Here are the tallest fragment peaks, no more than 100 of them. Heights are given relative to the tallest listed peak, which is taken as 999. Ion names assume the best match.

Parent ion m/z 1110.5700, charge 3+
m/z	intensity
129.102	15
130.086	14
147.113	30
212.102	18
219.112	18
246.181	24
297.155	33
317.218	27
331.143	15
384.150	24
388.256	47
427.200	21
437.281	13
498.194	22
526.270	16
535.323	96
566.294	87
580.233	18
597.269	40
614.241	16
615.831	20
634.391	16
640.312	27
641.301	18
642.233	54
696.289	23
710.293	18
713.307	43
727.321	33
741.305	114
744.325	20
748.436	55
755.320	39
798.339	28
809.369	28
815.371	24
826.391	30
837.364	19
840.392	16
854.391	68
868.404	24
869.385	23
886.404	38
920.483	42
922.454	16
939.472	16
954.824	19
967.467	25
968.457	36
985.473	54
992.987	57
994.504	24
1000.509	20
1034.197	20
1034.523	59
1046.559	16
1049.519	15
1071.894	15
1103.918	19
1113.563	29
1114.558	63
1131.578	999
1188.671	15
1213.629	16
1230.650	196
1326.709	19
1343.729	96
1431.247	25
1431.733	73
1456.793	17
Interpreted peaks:
y1	147.113
y2	246.181
y3	317.218
y4	388.256
y5	535.323
y6	634.391
y7	748.436
y9	920.483
y10	1034.523
y11	1131.578
y11++	566.294
y12	1230.650
y12++	615.831
y13	1343.729
y1-H2O	129.102
y1-NH3	130.086
y11-H2O	1113.563
y11-NH3	1114.558
y12-NH3	1213.629
y13-NH3	1326.709
int PN	212.102
int FA	219.112
int PNGD	384.150
int PNGDN	498.194
Peptide call: (+43.01)-DELPVYVGINEAKKNC(+57.02)IIVPNGDNVFAAVK (weak, 50%) / DELPVYVGINEAKK(+43.01)NC(+57.02)IIVPNGDNVFAAVK (very weak, 20%) / DELPVYVGINEAK(+43.01)KNC(+57.02)IIVPNGDNVFAAVK (very weak, 20%)
The doubt is over which residue is modified.

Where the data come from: Taxonomy: Homo sapiens. Fragmentation method: HCD.